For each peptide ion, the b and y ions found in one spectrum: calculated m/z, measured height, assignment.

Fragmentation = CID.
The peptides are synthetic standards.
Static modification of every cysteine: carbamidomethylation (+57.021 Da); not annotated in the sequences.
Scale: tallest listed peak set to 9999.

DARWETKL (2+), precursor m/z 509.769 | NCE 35
187.07,121 "b2";
260.20,828 "y2";
265.13,8 "b4^2";
329.65,19 "b5^2";
338.69,9 "y5^2";
343.17,856 "b3";
361.24,3537 "y3";
380.17,106 "b6^2";
416.74,311 "y6^2";
444.22,1500 "b7^2";
452.26,9999 "y7^2";
490.29,96 "y4";
529.25,592 "b4";
658.29,8720 "b5";
676.37,454 "y5";
759.34,8149 "b6";
832.47,106 "y6";
887.44,1499 "b7";
903.50,8 "y7"

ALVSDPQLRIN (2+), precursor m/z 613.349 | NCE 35
185.13,685 "b2";
246.14,633 "y2";
284.20,2037 "b3";
322.20,5 "y5^2";
371.23,1521 "b4";
402.25,2837 "y3";
428.24,267 "y7^2";
471.75,767 "y8^2";
486.26,3593 "b5";
490.78,3650 "b9^2";
515.33,903 "y4";
521.29,6791 "y9^2";
547.32,4724 "b10^2";
577.83,311 "y10^2";
583.31,139 "b6";
643.39,273 "y5";
711.37,688 "b7";
740.44,9999 "y6";
824.45,2644 "b8";
855.47,2944 "y7";
942.50,6503 "y8";
980.55,2754 "b9";
1041.57,1512 "y9";
1093.64,2012 "b10"

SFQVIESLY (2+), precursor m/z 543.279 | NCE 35
182.08,3286 "y1";
235.11,161 "b2";
295.17,953 "y2";
363.17,360 "b3";
382.20,2900 "y3";
462.23,2815 "b4";
511.24,9999 "y4";
575.32,7607 "b5";
624.32,1784 "y5";
704.36,3174 "b6";
723.39,777 "y6";
791.39,1190 "b7";
851.45,168 "y7";
904.48,4045 "b8";
998.52,54 "y8"

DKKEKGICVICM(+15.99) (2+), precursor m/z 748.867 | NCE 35
244.13,598 "b2";
326.08,3598 "y2";
372.22,352 "b3";
400.24,44 "b7^2";
439.17,1739 "y3";
480.25,64 "b8^2";
501.27,969 "b4";
529.79,167 "b9^2";
538.24,481 "y4";
563.26,163 "y9^2";
586.33,1093 "b10^2";
627.31,2234 "y10^2";
629.36,1791 "b5";
666.34,6288 "b11^2";
686.38,534 "b6";
691.35,9999 "y11^2";
698.27,3225 "y5";
799.47,3657 "b7";
811.35,292 "y6";
868.37,1644 "y7";
959.50,1077 "b8";
996.47,1396 "y8";
1058.57,3569 "b9";
1125.51,1427 "y9";
1171.65,6440 "b10";
1253.61,750 "y10";
1331.68,461 "b11"

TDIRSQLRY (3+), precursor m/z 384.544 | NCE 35
169.59,4 "y2^2";
182.08,125 "y1";
217.08,1166 "b2";
226.14,22 "y3^2";
243.64,77 "b4^2";
287.15,35 "b5^2";
290.17,26 "y4^2";
330.17,118 "b3";
333.68,115 "y5^2";
338.18,102 "y2";
351.18,128 "b6^2";
407.72,14 "b7^2";
411.73,613 "y6^2";
451.27,283 "y3";
468.27,9999 "y7^2";
486.27,90 "b4";
525.79,3657 "y8^2";
573.30,8 "b5";
579.32,19 "y4";
666.36,54 "y5";
701.36,9 "b6";
814.44,1 "b7"

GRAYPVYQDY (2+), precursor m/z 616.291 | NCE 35
182.08,609 "y1";
214.13,82 "b2";
285.17,129 "b3";
297.11,2234 "y2";
322.68,77 "b6^2";
404.21,494 "b7^2";
425.17,1695 "y3";
448.23,5620 "b4";
468.24,1448 "b8^2";
525.75,9999 "b9^2";
545.28,214 "b5";
588.23,3352 "y4";
644.35,5341 "b6";
687.30,85 "y5";
784.35,3979 "y6";
807.41,3779 "b7";
935.47,4284 "b8";
947.41,112 "y7";
1018.45,161 "y8";
1050.50,1385 "b9"

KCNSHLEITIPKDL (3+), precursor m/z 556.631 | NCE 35
188.12,5 "y3^2";
202.09,26 "b3^2";
236.64,31 "y4^2";
247.13,655 "y2";
289.13,57 "b2";
293.18,35 "y5^2";
314.14,1163 "b5^2";
370.68,1066 "b6^2";
375.22,288 "y3";
400.25,184 "y7^2";
403.18,96 "b3";
435.20,5400 "b7^2";
464.77,9999 "y8^2";
472.28,6557 "y4";
491.74,2946 "b8^2";
521.31,619 "y9^2";
542.27,1980 "b9^2";
585.36,1380 "y5";
589.84,2362 "y10^2";
598.81,2018 "b10^2";
627.27,2307 "b5";
633.36,99 "y11^2";
647.33,442 "b11^2";
686.41,2252 "y6";
690.38,335 "y12^2";
711.38,950 "b12^2";
740.35,523 "b6";
768.90,1653 "b13^2";
770.40,2058 "y13^2";
799.49,1775 "y7";
869.39,544 "b7";
928.53,1474 "y8";
982.48,277 "b8";
1041.62,199 "y9";
1083.53,141 "b9";
1178.68,144 "y10";
1196.61,892 "b10";
1265.71,6 "y11";
1293.66,3 "b11"

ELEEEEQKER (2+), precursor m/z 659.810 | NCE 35
243.13,578 "b2";
304.16,3598 "y2";
345.18,462 "y5^2";
372.18,846 "b3";
409.70,1090 "y6^2";
432.26,3762 "y3";
474.23,3559 "y7^2";
501.22,1907 "b4";
508.23,1521 "b8^2";
538.75,9999 "y8^2";
560.32,7363 "y4";
595.29,4746 "y9^2";
630.26,2253 "b5";
689.36,4936 "y5";
759.30,1094 "b6";
818.40,5278 "y6";
887.36,1016 "b7";
947.44,5502 "y7";
1015.46,818 "b8";
1076.49,3342 "y8";
1144.50,6952 "b9";
1189.57,2937 "y9"